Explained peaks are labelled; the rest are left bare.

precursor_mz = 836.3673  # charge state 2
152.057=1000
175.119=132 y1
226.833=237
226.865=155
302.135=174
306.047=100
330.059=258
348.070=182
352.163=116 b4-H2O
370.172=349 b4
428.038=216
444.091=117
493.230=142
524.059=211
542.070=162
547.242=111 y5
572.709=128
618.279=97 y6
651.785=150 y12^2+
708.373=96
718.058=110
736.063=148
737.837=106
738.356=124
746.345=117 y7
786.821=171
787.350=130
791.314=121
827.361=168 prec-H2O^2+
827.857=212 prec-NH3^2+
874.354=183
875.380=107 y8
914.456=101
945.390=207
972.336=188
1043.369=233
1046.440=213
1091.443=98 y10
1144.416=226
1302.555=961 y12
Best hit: PGSQPNSEEQAGGEER
How sure: 0.90
Molecular formula: C65H102N22O30; Calculated monoisotopic mass: 1670.7132 Da; Error: +4.1 ppm; Matched intensity: 33%; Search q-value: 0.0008; Protein: ATP-dependent Clp protease ATP-binding subunit ClpA (clpA, P0ABI1); Taxon: Escherichia coli; Precursor neutral mass: 1670.720 Da; Residues the ladder does not order: P1-Q4, P5-N6, S7-E8, G12-E15

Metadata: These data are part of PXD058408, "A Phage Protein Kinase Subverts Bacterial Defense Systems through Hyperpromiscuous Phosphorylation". organism=Escherichia coli. Cells were lysed in guanidinium buffer, proteins precipitated on filter plates and digested with trypsin, and phosphopeptides enriched with Fe-NTA beads. The sample: material: cells. Enzymatic digestion was performed using trypsin. Fragmentation type: HCD.